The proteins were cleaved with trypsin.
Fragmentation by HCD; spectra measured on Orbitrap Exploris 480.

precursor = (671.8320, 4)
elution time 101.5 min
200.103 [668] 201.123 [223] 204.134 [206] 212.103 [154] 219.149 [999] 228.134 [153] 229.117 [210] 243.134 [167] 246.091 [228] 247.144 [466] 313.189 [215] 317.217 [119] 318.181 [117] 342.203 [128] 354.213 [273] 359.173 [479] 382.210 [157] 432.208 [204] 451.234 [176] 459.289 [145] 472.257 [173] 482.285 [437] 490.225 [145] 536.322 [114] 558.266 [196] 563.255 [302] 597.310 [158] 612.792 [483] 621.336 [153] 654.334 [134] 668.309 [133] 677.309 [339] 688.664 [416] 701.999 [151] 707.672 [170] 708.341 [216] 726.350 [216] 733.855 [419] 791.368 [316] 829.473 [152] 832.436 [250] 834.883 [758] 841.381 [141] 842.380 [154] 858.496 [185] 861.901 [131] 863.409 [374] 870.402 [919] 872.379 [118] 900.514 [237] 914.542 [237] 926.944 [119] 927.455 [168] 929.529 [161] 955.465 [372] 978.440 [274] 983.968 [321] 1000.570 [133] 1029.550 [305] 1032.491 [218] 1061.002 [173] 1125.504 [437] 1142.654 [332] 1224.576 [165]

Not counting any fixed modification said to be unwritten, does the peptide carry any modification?
Nope.

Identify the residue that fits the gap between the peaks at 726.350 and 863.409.
The residue mass of histidine (H) is 137.059, which matches the gap of 137.059.

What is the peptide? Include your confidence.
FVFGIGPGGLASDLEVFDHEDHAVR
Chance of being right: 99%

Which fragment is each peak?
201.123 -> internal DL-CO | 212.103 -> internal GPG | 219.149 -> a2 | 228.134 -> internal GIG | 229.117 -> internal DL | 243.134 -> internal LE | 247.144 -> b2 | 318.181 -> internal FGI | 342.203 -> internal LEV | 432.208 -> y7++ | 451.234 -> b4 | 482.285 -> y4 | 563.255 -> y9++ | 597.310 -> y5 | 612.792 -> y10++ | 621.336 -> b6 | 668.309 -> y11-H2O++ | 677.309 -> y11++ | 688.664 -> y19+++ | 707.672 -> y20+++ | 708.341 -> y6-H2O | 726.350 -> y6 | 733.855 -> y12++ | 791.368 -> y13++ | 832.436 -> b9 | 834.883 -> y14++ | 863.409 -> y7 | 870.402 -> y15++ | 926.944 -> y16++ | 955.465 -> y17++ | 978.440 -> y8 | 983.968 -> y18++ | 1032.491 -> y19++ | 1061.002 -> y20++ | 1125.504 -> y9 | 1224.576 -> y10

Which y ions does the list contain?
y4, y5, y6, y7, y8, y9, y10, y11, y12, y13, y14, y15, y16, y17, y18, y19 and y20.